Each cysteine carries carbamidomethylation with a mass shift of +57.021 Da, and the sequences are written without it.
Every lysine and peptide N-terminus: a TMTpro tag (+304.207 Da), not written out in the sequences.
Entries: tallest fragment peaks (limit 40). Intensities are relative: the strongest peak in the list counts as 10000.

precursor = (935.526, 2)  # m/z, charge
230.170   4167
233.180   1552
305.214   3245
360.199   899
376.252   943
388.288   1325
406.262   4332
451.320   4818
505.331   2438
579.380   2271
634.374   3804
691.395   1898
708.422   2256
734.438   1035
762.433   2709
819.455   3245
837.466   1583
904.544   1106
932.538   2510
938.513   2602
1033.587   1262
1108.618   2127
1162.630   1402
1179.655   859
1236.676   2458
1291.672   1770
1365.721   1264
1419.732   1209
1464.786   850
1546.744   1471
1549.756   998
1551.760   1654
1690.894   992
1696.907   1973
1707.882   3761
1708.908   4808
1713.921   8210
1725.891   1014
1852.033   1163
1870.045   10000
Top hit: TVEGAGLTEEQK (99%)
Mods: only the fixed ones
Formula: C68[13C]14H138N16[15N]4O28
Theoretical neutral mass: 1869.0341 Da
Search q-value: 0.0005
Species: Homo sapiens
Observed mass: 1869.037 Da
Residues whose order the peaks leave open: none
Marked peaks:
y1: 451.320
y2: 579.380
y3: 708.422
y4: 837.466
y5: 938.513
y7: 1108.618
y8: 1179.655
y9: 1236.676
y10: 1365.721
y11: 1464.786
b1: 406.262
b2: 505.331
b3: 634.374
b4: 691.395
b5: 762.433
b6: 819.455
b7: 932.538
b8: 1033.587
b9: 1162.630
b10: 1291.672
b11: 1419.732
a5: 734.438
a7: 904.544
p: 1870.045
cleaved tag: 305.214

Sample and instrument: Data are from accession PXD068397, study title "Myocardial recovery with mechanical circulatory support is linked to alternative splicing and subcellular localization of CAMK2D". Taxonomy: Homo sapiens. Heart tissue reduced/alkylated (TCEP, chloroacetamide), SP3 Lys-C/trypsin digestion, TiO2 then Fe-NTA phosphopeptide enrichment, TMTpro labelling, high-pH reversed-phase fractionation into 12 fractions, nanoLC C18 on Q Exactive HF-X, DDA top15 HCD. The proteins underwent trypsin digestion. Spectra from Q Exactive HF-X. Fragment peaks have been charge-reduced to 1+ wherever their charge could be determined.